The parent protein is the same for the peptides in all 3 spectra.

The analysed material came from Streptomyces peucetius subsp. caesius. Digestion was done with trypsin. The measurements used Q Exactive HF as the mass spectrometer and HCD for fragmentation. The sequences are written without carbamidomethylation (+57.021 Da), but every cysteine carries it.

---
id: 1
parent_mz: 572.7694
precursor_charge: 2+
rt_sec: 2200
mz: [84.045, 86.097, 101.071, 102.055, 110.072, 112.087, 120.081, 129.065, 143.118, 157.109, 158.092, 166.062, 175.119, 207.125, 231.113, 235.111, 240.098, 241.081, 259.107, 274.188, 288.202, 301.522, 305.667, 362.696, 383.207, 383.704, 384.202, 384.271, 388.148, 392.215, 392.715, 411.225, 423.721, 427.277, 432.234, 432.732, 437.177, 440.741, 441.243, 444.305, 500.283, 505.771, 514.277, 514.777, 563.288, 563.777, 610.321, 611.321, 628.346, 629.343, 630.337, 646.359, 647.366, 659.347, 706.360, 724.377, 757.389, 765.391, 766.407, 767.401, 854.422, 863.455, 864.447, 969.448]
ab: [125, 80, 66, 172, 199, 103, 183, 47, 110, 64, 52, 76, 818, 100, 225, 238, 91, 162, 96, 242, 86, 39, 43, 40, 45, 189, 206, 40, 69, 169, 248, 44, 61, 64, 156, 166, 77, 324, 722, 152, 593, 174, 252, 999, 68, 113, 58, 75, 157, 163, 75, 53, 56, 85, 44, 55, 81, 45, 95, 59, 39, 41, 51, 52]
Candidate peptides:
  (pyro)-QFEEQPEVR, 99%
Fragment assignments: 175.12 = y1; 274.19 = y2; 500.28 = y4; 628.35 = y5; 757.39 = y6; 259.11 = b2; 388.15 = b3; 157.11 = y1-H2O; 158.09 = y1-NH3; 610.32 = y5-H2O; 611.32 = y5-NH3; 305.67 = y5-H2O++; 84.05 = a1; 231.11 = a2; 101.07 = immonium Q; 102.06 = immonium E; 112.09 = immonium R-NH3; 120.08 = immonium F

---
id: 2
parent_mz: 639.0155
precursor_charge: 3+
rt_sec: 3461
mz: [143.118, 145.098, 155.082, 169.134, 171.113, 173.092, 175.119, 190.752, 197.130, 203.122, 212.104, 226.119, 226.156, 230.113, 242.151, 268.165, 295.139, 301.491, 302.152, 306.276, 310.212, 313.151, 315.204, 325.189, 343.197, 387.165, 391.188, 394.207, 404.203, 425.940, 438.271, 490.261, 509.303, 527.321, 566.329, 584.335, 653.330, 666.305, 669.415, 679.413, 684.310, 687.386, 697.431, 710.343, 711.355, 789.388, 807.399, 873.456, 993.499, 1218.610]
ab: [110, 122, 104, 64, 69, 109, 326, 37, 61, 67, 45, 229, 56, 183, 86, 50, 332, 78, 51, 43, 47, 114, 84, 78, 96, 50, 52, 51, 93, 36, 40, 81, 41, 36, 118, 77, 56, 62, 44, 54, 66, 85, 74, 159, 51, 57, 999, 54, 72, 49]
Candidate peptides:
  TAGILAGLPQSVPGYSIDR, 99%
Fragment assignments: 175.12 = y1; 490.26 = y4; 653.33 = y5; 710.34 = y6; 807.40 = y7; 404.20 = y7++; 993.50 = y9; 1218.61 = y11; 173.09 = b2; 230.11 = b3; 343.20 = b4; 527.32 = b6; 584.34 = b7; 697.43 = b8; 789.39 = y7-H2O; 155.08 = b2-H2O; 212.10 = b3-H2O; 325.19 = b4-H2O; 438.27 = b5-H2O; 509.30 = b6-H2O; 566.33 = b7-H2O; 679.41 = b8-H2O; 145.10 = a2; 315.20 = a4; 143.12 = int(GI-CO); 169.13 = int(VP-CO); 171.11 = int(GI); 197.13 = int(VP); 226.12 = int(PQ); 242.15 = int(AGI); 268.17 = int(GLP); 295.14 = int(PQS-H2O); 313.15 = int(PQS)

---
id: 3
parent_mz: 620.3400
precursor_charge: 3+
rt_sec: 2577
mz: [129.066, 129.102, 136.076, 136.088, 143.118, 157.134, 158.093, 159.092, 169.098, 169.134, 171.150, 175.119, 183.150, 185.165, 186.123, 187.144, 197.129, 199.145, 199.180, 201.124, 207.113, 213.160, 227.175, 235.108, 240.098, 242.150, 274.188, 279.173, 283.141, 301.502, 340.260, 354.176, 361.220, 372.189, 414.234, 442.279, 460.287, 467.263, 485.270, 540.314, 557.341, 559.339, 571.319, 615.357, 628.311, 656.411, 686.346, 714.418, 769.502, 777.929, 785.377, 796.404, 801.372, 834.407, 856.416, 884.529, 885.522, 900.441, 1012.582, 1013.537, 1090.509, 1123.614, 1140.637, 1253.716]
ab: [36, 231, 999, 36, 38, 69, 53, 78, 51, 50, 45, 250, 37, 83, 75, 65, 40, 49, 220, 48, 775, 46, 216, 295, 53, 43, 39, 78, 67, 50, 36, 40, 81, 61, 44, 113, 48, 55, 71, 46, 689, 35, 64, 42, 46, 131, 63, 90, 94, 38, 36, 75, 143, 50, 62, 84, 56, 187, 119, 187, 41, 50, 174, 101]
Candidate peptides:
  AYADGKIQQDLVPVSVR, 99%
Fragment assignments: 175.12 = y1; 274.19 = y2; 361.22 = y3; 460.29 = y4; 557.34 = y5; 279.17 = y5++; 656.41 = y6; 769.50 = y7; 884.53 = y8; 1012.58 = y9; 1140.64 = y10; 1253.72 = y11; 235.11 = b2; 1090.51 = b10; 158.09 = y1-NH3; 442.28 = y4-H2O; 540.31 = y5-NH3; 1123.61 = y10-NH3; 207.11 = a2; 169.13 = int(VP-CO); 185.17 = int(LV-CO); 186.12 = int(GK); 197.13 = int(VP); 213.16 = int(LV); 242.15 = int(IQ); 372.19 = int(ADGK); 414.23 = int(DGKI); 136.08 = immonium Y

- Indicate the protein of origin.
  Acetyl-CoA C-acyltransferase (OGH68_29140, A0ABY6IDP4).

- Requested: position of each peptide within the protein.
  TAGILAGLPQSVPGYSIDR (76-94), AYADGKIQQDLVPVSVR (187-203), QFEEQPEVR (370-378).

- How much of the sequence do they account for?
  45 of 408 amino acid residues (11%).